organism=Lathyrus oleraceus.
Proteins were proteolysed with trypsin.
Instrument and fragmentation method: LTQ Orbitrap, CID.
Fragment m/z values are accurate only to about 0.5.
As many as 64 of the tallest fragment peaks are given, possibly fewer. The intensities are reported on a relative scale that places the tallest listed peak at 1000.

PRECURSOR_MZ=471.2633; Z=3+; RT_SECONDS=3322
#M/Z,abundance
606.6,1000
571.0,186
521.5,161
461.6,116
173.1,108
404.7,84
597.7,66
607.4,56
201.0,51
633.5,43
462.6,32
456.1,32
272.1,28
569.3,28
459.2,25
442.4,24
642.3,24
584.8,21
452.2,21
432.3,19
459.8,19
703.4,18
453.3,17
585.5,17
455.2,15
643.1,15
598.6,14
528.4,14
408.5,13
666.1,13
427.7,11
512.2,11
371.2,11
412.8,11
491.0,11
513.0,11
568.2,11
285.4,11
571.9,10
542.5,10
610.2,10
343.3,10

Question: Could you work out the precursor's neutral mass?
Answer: It is 1410.768 Da, since (m/z − 1.00728) × 3 gives that value.

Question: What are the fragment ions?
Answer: 569.3 [y5]; 521.5 [y9^2]; 571.0 [y10^2 +V]; 606.6 [y11^2 +A]; 404.7 [y11^3]; 442.4 [y12^3 +L]; 201.0 [b2 +SL]; 272.1 [b3 +A]; 633.5 [b12^2]; 173.1 [a2]

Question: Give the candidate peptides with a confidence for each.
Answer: SLAVMNKVHGVEK - secure, 99%

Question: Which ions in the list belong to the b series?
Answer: b2, b3 and b12.

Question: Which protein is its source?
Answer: Sieve element occlusion (KIW84_063245, A0A9D4W9K0, Pisum sativum), residues 181 to 193.